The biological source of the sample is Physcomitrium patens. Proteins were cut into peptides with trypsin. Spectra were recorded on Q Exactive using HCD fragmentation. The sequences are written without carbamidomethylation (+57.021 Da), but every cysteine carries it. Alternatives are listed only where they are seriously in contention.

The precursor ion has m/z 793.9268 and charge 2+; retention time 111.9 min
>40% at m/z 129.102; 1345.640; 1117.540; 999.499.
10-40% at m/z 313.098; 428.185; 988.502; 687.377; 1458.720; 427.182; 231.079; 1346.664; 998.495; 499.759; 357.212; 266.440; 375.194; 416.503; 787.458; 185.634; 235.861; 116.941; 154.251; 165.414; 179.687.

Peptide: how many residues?
Number of residues: 14.

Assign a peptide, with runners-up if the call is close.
{"KIDLESDVALQEAR": "99%"}

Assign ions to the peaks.
375.194 is y3 +EAR, 687.377 is y6 +ALQ, 988.502 is y9 +SDV, 1117.540 is y10 +E, 1345.640 is y12 +DL, 1458.720 is y13 +I, 357.212 is b3 +KID

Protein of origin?
Glutaredoxin-dependent peroxiredoxin (LOC112289125, A9RW02), residues 36 to 49.

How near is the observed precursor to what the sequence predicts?
We calculate m/z 793.9229, so the error is +5.0 ppm.

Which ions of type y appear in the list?
y3, y6, y9, y10, y12 and y13.